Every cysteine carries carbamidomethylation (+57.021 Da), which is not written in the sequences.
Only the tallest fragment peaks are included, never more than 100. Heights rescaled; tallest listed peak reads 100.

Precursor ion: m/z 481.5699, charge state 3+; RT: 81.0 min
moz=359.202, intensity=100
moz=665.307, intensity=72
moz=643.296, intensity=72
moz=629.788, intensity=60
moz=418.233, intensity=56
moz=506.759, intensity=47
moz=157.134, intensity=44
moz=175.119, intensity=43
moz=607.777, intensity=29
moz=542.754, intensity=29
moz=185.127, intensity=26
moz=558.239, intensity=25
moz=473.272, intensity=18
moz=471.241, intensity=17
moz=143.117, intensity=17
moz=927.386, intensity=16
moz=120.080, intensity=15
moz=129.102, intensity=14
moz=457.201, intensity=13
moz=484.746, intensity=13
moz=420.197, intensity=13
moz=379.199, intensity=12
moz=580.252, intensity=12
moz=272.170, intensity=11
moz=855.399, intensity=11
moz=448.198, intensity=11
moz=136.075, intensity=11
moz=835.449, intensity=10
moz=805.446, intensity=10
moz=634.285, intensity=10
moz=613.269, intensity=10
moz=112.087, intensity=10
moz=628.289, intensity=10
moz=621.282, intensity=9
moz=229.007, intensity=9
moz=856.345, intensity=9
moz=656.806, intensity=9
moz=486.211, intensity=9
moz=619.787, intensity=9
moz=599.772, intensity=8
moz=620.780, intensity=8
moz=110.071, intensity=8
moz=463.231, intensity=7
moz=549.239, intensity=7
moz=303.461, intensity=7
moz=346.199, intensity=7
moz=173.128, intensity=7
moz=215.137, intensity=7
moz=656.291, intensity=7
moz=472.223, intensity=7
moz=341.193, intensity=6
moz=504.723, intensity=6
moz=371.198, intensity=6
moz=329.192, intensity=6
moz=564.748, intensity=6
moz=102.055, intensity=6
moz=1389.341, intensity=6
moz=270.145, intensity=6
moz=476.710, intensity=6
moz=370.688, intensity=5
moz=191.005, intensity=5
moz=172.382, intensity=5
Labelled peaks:
- y3, 359.202
- y13 2+, 665.307
- y12 2+, 629.788
- a2, 157.134
- y1, 175.119
- b2, 185.127
- y12 3+, 420.197
- y11 2+, 580.252
- y9 2+, 448.198
- imm. Y, 136.075
- imm. R-NH3, 112.087
- y12-NH3 2+, 621.282
- y13-NH3 2+, 656.806
- y12-H2O 2+, 620.780
- y13-H2O 2+, 656.291
- y3-H2O, 341.193
Putative peptide: LAVYTAAAGIDPSR with a calcium ion in place of two protons (+37.947 Da) (unlocalised), tentative, 40%
Measured neutral mass: 1441.688 Da

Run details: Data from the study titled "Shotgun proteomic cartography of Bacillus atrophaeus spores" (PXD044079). In terms of species, the sample is from Bacillus atrophaeus ATCC 9372. Experimental condition: strain: ATCC 9372; material: spores; extract: SDS-PAGE single band, trypsin digest. The protease used was trypsin. Measurements were performed with Q Exactive HF as the instrument.